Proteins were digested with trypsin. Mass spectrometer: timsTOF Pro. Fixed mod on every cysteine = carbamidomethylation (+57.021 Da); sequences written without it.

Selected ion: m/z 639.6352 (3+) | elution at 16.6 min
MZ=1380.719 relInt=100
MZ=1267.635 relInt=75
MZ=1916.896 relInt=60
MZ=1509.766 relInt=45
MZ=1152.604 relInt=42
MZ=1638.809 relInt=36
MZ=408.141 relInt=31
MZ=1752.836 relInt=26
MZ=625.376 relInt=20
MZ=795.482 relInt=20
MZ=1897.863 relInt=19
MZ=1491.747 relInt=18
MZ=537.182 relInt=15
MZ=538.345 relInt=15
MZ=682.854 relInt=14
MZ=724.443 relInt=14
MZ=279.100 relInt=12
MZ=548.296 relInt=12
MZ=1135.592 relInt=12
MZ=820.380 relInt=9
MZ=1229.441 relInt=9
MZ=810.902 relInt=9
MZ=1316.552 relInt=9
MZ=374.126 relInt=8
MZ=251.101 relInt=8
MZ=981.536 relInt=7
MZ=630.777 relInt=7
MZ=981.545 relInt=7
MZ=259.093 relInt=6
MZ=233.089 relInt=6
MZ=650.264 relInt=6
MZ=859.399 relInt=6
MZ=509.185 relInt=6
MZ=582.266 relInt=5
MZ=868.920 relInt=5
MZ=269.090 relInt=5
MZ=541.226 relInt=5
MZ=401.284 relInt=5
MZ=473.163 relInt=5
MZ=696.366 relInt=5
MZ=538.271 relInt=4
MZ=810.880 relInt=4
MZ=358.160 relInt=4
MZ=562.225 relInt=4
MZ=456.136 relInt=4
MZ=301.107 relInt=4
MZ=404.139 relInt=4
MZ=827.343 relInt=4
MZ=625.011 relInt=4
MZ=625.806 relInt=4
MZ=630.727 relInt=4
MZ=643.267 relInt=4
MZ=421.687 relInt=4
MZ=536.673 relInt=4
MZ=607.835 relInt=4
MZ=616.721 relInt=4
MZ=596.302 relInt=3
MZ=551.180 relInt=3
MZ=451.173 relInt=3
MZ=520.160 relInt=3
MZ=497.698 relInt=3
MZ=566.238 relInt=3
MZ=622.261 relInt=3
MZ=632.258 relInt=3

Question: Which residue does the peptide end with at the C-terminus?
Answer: Arginine (R).

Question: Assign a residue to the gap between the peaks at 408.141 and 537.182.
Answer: The residue mass of glutamate (E) is 129.043, which matches the gap of 129.041.

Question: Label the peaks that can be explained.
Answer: 251.101: a2; 259.093: internal EE; 279.100: b2; 358.160: internal ELD; 401.284: y3; 408.141: b3; 509.185: a4; 537.182: b4; 538.345: y4; 548.296: y10++; 625.376: y5; 625.806: y12-NH3++; 632.258: b5-H2O; 650.264: b5; 724.443: y6; 795.482: y7; 810.902: y15-H2O++; 981.545: y9; 1135.592: y11-NH3; 1152.604: y11; 1267.635: y12; 1380.719: y13; 1491.747: y14-H2O; 1509.766: y14; 1638.809: y15; 1916.896: precursor

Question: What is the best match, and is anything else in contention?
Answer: YDEELDGNGEAVSHLLR
How sure: 0.99

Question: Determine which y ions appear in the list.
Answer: y3, y4, y5, y6, y7, y9, y10, y11, y12, y13, y14 and y15.

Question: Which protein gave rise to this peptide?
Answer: DUF488 domain-containing protein (Amuc_0089, B2ULP0), residues 68 to 84.

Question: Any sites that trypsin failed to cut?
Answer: Count: 0.